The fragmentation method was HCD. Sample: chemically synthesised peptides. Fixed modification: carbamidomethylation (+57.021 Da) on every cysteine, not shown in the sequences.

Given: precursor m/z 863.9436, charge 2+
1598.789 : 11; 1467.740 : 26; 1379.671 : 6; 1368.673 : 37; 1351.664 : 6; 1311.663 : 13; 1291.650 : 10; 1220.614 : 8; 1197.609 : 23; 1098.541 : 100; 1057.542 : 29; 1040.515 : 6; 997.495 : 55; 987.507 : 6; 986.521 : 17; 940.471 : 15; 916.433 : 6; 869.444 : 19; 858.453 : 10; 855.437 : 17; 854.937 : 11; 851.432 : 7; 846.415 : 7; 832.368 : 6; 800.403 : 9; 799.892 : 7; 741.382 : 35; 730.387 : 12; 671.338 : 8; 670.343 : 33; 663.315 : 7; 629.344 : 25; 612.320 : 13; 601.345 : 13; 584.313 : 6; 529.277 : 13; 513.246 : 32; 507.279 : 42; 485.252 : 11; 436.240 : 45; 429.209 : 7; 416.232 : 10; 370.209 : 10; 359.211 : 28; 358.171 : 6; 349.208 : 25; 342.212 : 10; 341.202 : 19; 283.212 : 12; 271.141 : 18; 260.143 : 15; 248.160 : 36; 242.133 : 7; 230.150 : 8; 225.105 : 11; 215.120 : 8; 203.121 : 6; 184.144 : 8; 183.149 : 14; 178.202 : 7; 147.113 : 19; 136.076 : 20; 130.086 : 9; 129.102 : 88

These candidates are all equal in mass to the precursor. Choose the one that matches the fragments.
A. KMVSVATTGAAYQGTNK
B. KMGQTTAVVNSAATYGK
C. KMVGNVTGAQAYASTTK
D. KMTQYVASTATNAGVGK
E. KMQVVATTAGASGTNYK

It is C, KMVGNVTGAQAYASTTK. How many b and y ions match? 7 for A, 5 for B, 28 for C, 5 for D and 6 for E.

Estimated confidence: 0.99
Labelled peaks:
147.113 → y1
248.160 → y2
349.208 → y3
436.240 → y4
507.279 → y5
670.343 → y6
741.382 → y7
869.444 → y8
940.471 → y9
997.495 → y10
1098.541 → y11
1197.609 → y12
1311.663 → y13
1368.673 → y14
1467.740 → y15
1598.789 → y16
799.892 → y16++
260.143 → b2
359.211 → b3
416.232 → b4
629.344 → b6
730.387 → b7
858.453 → b9
986.521 → b10
1057.542 → b11
529.277 → b11++
1220.614 → b12
1291.650 → b13
129.102 → y1-H2O
130.086 → y1-NH3
230.150 → y2-H2O
851.432 → y8-H2O
1351.664 → y14-NH3
242.133 → b2-H2O
341.202 → b3-H2O
513.246 → b5-NH3
612.320 → b6-NH3
485.252 → b10-NH3++
1040.515 → b11-NH3
601.345 → a6
854.937 → prec-H2O++
855.437 → prec-NH3++
271.141 → int(VGN)
358.171 → int(TGAQ)
370.209 → int(VGNV)
136.076 → imm Y